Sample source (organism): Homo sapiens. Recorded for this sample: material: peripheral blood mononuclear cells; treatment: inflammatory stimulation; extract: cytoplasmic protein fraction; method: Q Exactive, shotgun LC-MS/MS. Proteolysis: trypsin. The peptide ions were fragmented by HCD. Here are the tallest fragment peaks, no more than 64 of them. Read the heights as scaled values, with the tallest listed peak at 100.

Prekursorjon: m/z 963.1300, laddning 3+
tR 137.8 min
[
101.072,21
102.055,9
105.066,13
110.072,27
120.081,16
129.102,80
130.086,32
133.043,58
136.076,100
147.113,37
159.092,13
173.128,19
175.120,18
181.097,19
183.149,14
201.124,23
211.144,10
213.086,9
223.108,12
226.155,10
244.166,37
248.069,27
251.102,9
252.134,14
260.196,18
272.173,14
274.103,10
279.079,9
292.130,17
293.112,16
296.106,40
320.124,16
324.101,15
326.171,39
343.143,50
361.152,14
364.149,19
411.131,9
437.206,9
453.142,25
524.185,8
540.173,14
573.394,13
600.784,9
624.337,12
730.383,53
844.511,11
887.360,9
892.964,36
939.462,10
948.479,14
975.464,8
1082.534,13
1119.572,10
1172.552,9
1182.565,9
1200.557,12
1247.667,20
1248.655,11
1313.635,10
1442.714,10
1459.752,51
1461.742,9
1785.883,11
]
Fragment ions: 147.113 y1, 260.196 y2, 573.394 y5, 844.511 y7, 1119.572 y9, 1247.667 y10, 624.337 y10++, 1459.752 y12, 730.383 y12++, 892.964 y15++, 201.124 b2, 361.152 b3, 129.102 y1-H2O, 130.086 y1-NH3, 1442.714 y12-NH3, 948.479 y16-NH3++, 343.143 b3-H2O, 173.128 a2, 326.171 internal-PLD, 364.149 internal-YEA, 411.131 internal-SC[Carbamidomethyl]Y, 453.142 internal-C[Carbamidomethyl]YE, 540.173 internal-SC[Carbamidomethyl]YE, 101.072 immonium Q, 102.055 immonium E, 133.043 immonium C(cam), 136.076 immonium Y
Best match: ISC[Carbamidomethyl]YEASYQPLDPDKC[Carbamidomethyl]DRDLSLIK isolated at M+1 (60%) or ISC[Carbamidomethyl]YEASYQ[Deamidated]PLDPDKC[Carbamidomethyl]DRDLSLIK (30%)